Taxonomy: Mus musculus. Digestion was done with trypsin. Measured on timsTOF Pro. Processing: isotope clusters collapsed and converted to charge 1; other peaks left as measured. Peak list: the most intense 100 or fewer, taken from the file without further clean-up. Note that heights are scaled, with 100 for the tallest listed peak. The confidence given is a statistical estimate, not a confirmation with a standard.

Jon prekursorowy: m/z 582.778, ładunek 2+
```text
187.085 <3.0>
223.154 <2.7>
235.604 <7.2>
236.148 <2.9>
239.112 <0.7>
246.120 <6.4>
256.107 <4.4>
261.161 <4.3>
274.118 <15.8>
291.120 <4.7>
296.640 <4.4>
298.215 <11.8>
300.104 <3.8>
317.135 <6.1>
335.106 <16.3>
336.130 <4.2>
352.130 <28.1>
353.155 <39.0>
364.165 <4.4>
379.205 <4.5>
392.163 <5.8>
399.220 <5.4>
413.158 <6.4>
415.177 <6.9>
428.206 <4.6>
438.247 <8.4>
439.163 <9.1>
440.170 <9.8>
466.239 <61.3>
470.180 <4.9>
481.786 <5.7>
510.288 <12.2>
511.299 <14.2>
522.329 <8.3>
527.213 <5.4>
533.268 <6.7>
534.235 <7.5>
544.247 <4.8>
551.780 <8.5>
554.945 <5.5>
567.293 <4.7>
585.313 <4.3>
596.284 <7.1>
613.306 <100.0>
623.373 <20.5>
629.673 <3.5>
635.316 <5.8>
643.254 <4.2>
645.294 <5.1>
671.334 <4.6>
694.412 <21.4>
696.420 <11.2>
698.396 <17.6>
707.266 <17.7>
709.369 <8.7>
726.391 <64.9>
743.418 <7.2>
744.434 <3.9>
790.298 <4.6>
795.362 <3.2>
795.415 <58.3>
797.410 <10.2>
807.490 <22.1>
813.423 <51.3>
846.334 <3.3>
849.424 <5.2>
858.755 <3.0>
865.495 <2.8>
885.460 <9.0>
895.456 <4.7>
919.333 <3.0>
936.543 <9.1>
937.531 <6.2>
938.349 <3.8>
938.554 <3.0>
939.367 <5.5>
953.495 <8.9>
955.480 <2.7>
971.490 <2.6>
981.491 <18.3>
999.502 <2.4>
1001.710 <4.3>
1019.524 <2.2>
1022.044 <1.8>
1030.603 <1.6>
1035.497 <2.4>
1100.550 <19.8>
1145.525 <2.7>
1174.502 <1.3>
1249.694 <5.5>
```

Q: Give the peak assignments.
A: 613.306 (b5), 726.391 (b6), 466.239 (b4), 795.415 (b7-H2O), 813.423 (b7), 353.155 (b3), 352.130 (y2), 981.491 (b8-H2O), 698.396 (a6), 274.118 (internal SW), 511.299 (internal HIFI), 439.163 (y3), 885.460 (y7-CH4SO), 709.369 (b6-NH3), 438.247 (a4), 534.235 (y4-H2O), 596.284 (b5-NH3), 635.316 (y5-CH4SO), 256.107 (internal SW-H2O), 261.161 (internal IF), 585.313 (a5), 336.130 (b3-NH3), 999.502 (b8), 239.112 (internal TH)

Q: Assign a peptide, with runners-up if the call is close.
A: NTHIFISWM[+15.9949] [0.99]

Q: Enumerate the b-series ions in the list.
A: b3, b4, b5, b6, b7 and b8.